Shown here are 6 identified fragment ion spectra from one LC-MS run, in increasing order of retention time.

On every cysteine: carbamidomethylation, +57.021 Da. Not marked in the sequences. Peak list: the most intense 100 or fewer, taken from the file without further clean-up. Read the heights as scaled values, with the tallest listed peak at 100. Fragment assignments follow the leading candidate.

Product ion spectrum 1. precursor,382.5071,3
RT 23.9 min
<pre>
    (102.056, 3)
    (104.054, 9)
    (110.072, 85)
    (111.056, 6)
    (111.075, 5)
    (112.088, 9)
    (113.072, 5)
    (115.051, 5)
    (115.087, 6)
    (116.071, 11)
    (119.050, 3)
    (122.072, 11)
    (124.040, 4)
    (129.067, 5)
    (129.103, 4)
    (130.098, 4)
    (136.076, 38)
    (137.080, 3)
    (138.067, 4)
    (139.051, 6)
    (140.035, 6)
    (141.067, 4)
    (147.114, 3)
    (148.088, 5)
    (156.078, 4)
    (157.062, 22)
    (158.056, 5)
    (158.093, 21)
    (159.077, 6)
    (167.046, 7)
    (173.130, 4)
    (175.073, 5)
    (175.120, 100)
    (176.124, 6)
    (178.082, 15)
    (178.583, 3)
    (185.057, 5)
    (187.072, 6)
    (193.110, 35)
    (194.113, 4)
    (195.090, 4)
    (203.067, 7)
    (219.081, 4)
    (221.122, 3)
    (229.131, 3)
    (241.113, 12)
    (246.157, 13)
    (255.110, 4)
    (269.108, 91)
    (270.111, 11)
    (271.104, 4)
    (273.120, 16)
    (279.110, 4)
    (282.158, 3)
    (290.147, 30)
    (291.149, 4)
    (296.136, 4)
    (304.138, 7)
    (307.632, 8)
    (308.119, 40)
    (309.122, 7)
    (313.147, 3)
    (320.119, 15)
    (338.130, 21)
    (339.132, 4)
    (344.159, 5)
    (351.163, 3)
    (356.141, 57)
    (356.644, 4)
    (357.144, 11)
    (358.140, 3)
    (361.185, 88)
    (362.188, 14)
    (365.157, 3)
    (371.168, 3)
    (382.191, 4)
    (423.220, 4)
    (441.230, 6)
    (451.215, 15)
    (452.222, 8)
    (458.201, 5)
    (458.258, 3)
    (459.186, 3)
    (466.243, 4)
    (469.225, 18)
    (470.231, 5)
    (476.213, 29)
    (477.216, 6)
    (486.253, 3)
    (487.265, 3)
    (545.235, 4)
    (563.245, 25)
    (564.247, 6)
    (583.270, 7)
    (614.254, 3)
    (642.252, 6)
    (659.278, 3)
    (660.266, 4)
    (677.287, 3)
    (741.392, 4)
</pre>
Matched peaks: 175.120 y1; 290.147 y2; 361.185 y3; 476.213 y4; 563.245 y5; 677.287 y6; 269.108 b2; 356.141 b3; 469.225 b4; 583.270 b5; 158.093 y1-NH3; 273.120 y2-NH3; 344.159 y3-NH3; 458.201 y4-H2O; 459.186 y4-NH3; 545.235 y5-H2O; 659.278 y6-H2O; 660.266 y6-NH3; 338.130 b3-H2O; 451.215 b4-H2O; 241.113 a2; 441.230 a4; 159.077 internal DA-CO; 175.073 internal SD-CO; 185.057 internal SD-H2O; 187.072 internal DA; 203.067 internal SD; 219.081 internal MS; 104.054 imm M; 110.072 imm H; 112.088 imm R-NH3; 111.075 imm H M+1; 176.124 y1 M+1; 270.111 b2 M+1; 291.149 y2 M+1; 339.132 b3-H2O M+1; 357.144 b3 M+1; 362.188 y3 M+1; 452.222 b4-H2O M+1; 470.231 b4 M+1; 477.216 y4 M+1; 564.247 y5 M+1
Best candidate: HMSLNSDADR [very high, 99%]
PTMs: none
Chemical formula: C44H72N16O18S
Intensity explained: 65%
Protein match: Isocitrate dehydrogenase [NAD] subunit 2, mitochondrial (IDH2, A0A1D8PGS5)
Organism: Candida albicans

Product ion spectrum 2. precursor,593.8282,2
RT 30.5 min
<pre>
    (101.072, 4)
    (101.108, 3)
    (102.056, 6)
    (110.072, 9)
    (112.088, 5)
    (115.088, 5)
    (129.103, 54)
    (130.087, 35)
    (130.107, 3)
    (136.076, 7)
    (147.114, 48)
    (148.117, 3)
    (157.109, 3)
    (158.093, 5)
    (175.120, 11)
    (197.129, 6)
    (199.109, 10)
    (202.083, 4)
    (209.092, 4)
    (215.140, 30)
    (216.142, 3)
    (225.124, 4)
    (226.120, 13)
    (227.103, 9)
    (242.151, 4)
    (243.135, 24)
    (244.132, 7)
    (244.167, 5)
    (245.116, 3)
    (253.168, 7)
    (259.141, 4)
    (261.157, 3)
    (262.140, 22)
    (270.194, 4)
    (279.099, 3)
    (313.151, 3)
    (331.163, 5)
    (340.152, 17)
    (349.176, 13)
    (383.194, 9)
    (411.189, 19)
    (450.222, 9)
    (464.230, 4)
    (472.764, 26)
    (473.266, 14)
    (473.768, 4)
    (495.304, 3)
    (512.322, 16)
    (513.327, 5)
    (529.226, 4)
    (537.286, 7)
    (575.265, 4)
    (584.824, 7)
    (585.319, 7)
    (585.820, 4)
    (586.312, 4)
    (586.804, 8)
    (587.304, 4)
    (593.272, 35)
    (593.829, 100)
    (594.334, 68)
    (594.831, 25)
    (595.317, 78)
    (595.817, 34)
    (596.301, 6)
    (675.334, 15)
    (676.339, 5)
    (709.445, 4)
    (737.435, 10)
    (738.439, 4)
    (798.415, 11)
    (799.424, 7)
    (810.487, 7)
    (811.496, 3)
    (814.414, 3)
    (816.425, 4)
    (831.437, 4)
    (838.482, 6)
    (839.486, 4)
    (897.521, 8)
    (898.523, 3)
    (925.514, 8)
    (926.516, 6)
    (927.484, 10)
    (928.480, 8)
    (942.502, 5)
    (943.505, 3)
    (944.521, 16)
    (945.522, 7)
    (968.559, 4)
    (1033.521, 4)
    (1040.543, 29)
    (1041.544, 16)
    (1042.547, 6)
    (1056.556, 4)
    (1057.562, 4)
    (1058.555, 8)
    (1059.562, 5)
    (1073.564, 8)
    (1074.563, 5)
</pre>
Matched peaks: 147.114 y1; 262.140 y2; 349.176 y3; 450.222 y4; 675.334 y6; 831.437 y7; 944.521 y8; 472.764 y8^2+; 1073.564 y9; 537.286 y9^2+; 243.135 b2; 512.322 b4; 737.435 b6; 838.482 b7; 925.514 b8; 1040.543 b9; 129.103 y1-H2O; 130.087 y1-NH3; 244.132 y2-H2O; 245.116 y2-NH3; 331.163 y3-H2O; 814.414 y7-NH3; 225.124 b2-H2O; 215.140 a2; 810.487 a7; 897.521 a8; 584.824 precursor-H2O^2+; 593.829 precursor^2+; 226.120 internal PQ; 270.194 internal LR; 495.304 internal LRPQ; 529.226 internal PQTSD; 101.072 imm Q; 101.108 imm K; 102.056 imm E; 112.088 imm R-NH3; 130.107 y1-H2O M+1; 148.117 y1 M+1; 216.142 a2 M+1; 473.266 y8^2+ M+1; 473.768 y8^2+ M+2; 513.327 b4 M+1; 594.334 precursor^2+ M+1; 594.831 precursor^2+ M+2; 676.339 y6 M+1; 738.439 b6 M+1; 811.496 a7 M+1; 839.486 b7 M+1; 898.523 a8 M+1; 926.516 b8 M+1; 945.522 y8 M+1; 1041.544 b9 M+1; 1042.547 b9 M+2; 1074.563 y9 M+1
Best candidate: LELRPQTSDK [very high, 99%]
PTMs: none
Chemical formula: C50H87N15O18
Intensity explained: 64%
Protein match: Phosphatidylinositol 4-phosphate-binding protein (GGA2, A0A1D8PCX6)
Organism: Candida albicans

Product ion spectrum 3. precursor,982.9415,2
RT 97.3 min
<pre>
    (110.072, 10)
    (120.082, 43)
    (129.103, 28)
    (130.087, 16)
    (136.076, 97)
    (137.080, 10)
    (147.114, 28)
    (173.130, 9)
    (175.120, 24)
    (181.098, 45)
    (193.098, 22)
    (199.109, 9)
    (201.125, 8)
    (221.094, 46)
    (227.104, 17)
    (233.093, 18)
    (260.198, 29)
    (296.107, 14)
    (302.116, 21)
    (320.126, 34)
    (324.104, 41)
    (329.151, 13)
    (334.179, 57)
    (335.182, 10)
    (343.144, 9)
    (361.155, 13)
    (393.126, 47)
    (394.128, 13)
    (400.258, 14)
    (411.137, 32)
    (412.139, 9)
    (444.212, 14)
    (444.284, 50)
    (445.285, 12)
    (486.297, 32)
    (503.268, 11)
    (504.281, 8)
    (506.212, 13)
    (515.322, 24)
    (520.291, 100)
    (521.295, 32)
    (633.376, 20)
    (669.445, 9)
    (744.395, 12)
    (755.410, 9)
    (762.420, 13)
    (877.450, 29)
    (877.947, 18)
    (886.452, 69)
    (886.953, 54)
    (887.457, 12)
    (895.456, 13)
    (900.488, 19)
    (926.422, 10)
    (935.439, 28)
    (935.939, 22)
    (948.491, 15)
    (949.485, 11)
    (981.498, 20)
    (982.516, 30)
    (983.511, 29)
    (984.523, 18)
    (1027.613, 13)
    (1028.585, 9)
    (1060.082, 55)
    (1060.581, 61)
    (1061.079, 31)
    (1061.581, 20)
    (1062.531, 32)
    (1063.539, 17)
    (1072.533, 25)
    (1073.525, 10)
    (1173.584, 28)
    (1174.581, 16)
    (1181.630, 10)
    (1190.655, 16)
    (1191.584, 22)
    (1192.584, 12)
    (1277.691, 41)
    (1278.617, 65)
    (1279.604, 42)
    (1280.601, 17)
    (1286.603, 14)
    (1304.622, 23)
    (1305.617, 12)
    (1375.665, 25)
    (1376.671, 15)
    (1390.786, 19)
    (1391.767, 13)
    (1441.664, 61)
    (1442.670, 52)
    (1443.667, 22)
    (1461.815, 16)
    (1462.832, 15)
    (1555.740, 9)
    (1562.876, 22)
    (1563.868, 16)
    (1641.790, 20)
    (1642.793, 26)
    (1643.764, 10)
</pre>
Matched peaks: 175.120 y1; 520.291 y4; 633.376 y5; 762.420 y6; 948.491 y8; 1062.531 y9; 1191.584 y10; 1278.617 y11; 1441.664 y12; 1641.790 y14; 324.104 b2; 411.137 b3; 503.268 y4-NH3; 393.126 b3-H2O; 506.212 b4-H2O; 296.107 a2; 343.144 internal CSI-H2O; 361.155 internal CSI; 120.082 imm F; 136.076 imm Y; 137.080 imm Y M+1; 394.128 b3-H2O M+1; 412.139 b3 M+1; 521.295 y4 M+1; 1063.539 y9 M+1; 1192.584 y10 M+1; 1442.670 y12 M+1; 1443.667 y12 M+2; 1642.793 y14 M+1
Best candidate: YCSIYSENGEEIPTFR [very high, 99%]
PTMs: only the fixed ones
Chemical formula: C86H125N21O30S
Intensity explained: 36%
Protein match: MHD domain-containing protein (CAALFM_C400420CA, A0A1D8PL12)
Organism: Candida albicans

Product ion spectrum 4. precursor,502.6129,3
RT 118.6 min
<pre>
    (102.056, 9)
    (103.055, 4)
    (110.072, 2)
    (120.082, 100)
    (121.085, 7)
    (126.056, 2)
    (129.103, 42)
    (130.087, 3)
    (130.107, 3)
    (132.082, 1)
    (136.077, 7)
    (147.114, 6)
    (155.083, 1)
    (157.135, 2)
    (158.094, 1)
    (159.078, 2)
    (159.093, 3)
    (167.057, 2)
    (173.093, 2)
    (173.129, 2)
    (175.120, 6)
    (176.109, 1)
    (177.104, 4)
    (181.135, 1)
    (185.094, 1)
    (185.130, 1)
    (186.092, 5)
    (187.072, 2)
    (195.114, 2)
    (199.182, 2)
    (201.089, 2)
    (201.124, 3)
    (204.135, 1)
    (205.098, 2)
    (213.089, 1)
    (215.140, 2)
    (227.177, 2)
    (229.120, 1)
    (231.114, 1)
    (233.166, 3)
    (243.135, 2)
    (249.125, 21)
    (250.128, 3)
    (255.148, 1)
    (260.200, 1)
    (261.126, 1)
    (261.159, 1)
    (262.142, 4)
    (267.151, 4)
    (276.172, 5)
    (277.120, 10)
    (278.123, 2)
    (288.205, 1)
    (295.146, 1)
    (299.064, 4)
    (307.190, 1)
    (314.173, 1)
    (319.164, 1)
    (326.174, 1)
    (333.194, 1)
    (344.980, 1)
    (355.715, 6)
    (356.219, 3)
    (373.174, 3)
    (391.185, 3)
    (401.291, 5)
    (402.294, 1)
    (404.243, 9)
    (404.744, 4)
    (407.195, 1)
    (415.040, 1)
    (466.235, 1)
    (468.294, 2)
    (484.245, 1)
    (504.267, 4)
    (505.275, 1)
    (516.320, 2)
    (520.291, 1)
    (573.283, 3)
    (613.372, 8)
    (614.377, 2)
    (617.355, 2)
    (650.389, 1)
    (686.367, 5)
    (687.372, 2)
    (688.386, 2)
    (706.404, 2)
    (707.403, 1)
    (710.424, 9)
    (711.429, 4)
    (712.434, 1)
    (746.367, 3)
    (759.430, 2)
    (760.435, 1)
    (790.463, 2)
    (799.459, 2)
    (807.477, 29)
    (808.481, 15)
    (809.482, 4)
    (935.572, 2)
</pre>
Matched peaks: 175.120 y1; 288.205 y2; 401.291 y3; 516.320 y4; 613.372 y5; 307.190 y5^2+; 710.424 y6; 355.715 y6^2+; 807.477 y7; 404.243 y7^2+; 935.572 y8; 468.294 y8^2+; 277.120 b2; 158.094 y1-NH3; 249.125 a2; 185.094 internal PD-CO; 195.114 internal PP; 199.182 internal IL-CO; 201.124 internal DI-CO; 213.089 internal PD; 227.177 internal IL; 229.120 internal DI; 267.151 internal FF-CO; 276.172 internal FK; 295.146 internal FF; 326.174 internal PDI; 407.195 internal PPPD; 102.056 imm E; 120.082 imm F; 121.085 imm F M+1; 250.128 a2 M+1; 278.123 b2 M+1; 356.219 y6^2+ M+1; 402.294 y3 M+1; 404.744 y7^2+ M+1; 614.377 y5 M+1; 711.429 y6 M+1; 712.434 y6 M+2; 808.481 y7 M+1; 809.482 y7 M+2
Best candidate: FEFFKPPPDILR [very high, 99%]
PTMs: none
Chemical formula: C75H108N16O17
Intensity explained: 63%
Protein match: Ribosomal RNA-processing protein 8 (RRP8, A0A1D8PI52)
Organism: Candida albicans

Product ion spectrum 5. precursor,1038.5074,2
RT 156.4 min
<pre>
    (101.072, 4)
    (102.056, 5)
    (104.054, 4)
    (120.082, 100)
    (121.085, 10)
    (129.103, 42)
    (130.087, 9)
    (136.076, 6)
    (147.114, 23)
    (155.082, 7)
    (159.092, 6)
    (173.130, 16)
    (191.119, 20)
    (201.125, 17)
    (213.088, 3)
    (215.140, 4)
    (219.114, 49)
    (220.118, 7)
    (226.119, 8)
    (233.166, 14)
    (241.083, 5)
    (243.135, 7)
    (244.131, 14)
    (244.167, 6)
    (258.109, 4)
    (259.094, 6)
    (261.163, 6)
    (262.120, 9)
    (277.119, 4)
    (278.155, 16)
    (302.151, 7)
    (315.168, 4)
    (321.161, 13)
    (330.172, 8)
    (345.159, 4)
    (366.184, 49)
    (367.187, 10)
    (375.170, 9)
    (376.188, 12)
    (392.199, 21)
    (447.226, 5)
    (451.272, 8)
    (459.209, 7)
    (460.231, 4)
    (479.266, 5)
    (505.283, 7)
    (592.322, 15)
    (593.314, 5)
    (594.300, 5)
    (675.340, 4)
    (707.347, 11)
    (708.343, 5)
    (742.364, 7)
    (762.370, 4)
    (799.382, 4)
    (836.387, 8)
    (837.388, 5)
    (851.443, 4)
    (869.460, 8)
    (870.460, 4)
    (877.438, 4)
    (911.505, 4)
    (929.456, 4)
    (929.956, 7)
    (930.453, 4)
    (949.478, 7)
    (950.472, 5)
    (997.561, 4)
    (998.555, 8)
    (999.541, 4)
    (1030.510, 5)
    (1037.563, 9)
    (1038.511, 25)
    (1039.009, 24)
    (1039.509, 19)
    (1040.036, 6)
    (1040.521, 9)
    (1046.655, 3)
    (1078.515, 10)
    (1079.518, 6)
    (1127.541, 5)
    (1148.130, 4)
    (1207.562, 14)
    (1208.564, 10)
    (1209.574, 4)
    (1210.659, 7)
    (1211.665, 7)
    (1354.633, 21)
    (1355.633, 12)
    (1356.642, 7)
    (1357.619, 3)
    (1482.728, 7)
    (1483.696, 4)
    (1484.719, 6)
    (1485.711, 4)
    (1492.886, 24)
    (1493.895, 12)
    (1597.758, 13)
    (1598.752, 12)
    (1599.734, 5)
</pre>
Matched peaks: 147.114 y1; 278.155 y2; 392.199 y3; 505.283 y4; 592.322 y5; 707.347 y6; 836.387 y7; 949.478 y8; 1078.515 y9; 1207.562 y10; 1354.633 y11; 1482.728 y12; 1597.758 y13; 799.382 y13^2+; 929.456 y15^2+; 219.114 b2; 366.184 b3; 479.266 b4; 594.300 b5; 869.460 b7; 1127.541 b9; 1484.719 b12; 129.103 y1-H2O; 130.087 y1-NH3; 375.170 y3-NH3; 851.443 b7-H2O; 191.119 a2; 451.272 a4; 1038.511 precursor^2+; 173.130 internal SL-CO; 201.125 internal SL; 215.140 internal EL-CO; 233.166 internal FI-CO; 241.083 internal EE-H2O; 243.135 internal EL; 244.131 internal DK; 259.094 internal EE; 261.163 internal FI; 277.119 internal FE; 315.168 internal SLN; 376.188 internal FID; 447.226 internal AFID; 102.056 imm E; 104.054 imm M; 120.082 imm F; 121.085 imm F M+1; 220.118 b2 M+1; 367.187 b3 M+1; 837.388 y7 M+1; 870.460 b7 M+1; 929.956 y15^2+ M+1; 930.453 y15^2+ M+2; 1039.009 precursor^2+ M+1; 1039.509 precursor^2+ M+2; 1079.518 y9 M+1; 1208.564 y10 M+1; 1209.574 y10 M+2; 1355.633 y11 M+1; 1356.642 y11 M+2; 1485.711 b12 M+1; 1598.752 y13 M+1
Best candidate: FAFIDKFEELEDSLNMK [very high, 99%]
PTMs: none
Chemical formula: C95H142N20O30S
Intensity explained: 76%
Protein match: Nucleoporin (CAALFM_CR00230WA, A0A1D8PRM4)
Organism: Candida albicans

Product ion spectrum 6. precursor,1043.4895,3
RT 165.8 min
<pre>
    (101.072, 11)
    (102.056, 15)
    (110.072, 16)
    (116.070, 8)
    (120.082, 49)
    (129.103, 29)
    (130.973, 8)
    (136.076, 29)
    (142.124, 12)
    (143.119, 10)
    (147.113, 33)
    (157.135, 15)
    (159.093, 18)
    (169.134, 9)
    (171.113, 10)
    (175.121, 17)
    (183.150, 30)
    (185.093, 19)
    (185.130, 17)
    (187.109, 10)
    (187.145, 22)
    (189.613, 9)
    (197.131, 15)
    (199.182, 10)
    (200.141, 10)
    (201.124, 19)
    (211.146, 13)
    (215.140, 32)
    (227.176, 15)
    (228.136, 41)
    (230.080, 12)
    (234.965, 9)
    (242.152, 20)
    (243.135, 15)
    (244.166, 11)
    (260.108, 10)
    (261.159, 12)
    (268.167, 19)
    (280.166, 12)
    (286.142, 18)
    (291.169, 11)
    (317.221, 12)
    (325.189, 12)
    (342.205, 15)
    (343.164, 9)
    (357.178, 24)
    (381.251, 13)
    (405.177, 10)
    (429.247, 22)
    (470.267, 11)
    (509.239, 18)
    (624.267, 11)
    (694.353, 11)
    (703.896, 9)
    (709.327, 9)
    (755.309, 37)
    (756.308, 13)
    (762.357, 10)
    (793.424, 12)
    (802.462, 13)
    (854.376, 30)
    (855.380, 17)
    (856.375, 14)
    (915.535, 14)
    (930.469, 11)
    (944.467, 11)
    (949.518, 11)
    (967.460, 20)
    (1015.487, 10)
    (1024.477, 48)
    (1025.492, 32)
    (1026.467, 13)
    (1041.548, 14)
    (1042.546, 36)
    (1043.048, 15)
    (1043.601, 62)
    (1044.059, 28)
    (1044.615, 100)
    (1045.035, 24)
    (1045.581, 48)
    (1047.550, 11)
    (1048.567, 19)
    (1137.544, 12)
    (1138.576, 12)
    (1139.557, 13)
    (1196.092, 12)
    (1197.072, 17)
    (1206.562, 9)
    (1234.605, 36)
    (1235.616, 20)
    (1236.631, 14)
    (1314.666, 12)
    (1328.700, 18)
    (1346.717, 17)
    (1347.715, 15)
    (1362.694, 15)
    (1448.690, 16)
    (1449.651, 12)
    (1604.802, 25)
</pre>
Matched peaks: 147.113 y1; 291.169 y3; 509.239 y5; 624.267 y6; 755.309 y7; 854.376 y8; 967.460 y9; 1024.477 y10; 1234.605 y12; 215.140 b2; 944.467 b8; 1206.562 b10; 1448.690 b12; 129.103 y1-H2O; 405.177 y4-NH3; 197.131 b2-H2O; 187.145 a2; 268.167 internal PIG; 381.251 internal PIGL; 102.056 imm E; 120.082 imm F; 756.308 y7 M+1; 855.380 y8 M+1; 1235.616 y12 M+1
Best candidate: LTEDDITRFDLEEDDSPIGLVMDSMGSK [very high, 99%]
PTMs: none
Chemical formula: C131H210N32O52S2
Intensity explained: 29%
Protein match: Nuclear pore complex protein Nup85 (NUP85, Q5ANL4)
Organism: Candida albicans

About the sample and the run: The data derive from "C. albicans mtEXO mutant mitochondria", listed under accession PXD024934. The sample material stems from Candida albicans. The sample: material: isolated mitochondria; extract: FASP trypsin digest. The proteins had been digested by trypsin. The mass spectrometer used was LTQ Orbitrap Elite, with HCD as the fragmentation method.